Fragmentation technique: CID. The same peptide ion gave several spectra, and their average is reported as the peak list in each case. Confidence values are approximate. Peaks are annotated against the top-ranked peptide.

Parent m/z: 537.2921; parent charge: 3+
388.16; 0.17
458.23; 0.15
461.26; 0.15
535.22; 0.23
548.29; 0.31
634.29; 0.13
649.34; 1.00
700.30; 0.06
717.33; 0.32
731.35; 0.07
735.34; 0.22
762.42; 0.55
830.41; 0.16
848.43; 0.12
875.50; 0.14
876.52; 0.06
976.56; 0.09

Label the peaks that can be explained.
461.26 y4, 548.29 y5 +S, 649.34 y6 +T, 762.42 y7 +I, 875.50 y8 +L, 976.56 y9 +T, 388.16 b3 +MQQ, 535.22 b4 +F, 634.29 b5 +V, 735.34 b6 +T, 717.33 b6-H2O, 830.41 b7-H2O, 876.52 y8 13C

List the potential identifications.
* MQQFVTLITSSINK [confident, 99%]

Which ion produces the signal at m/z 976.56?
The m/z 976.56 peak is y9, meaning the last 9 residues (TLITSSINK), charge 1+.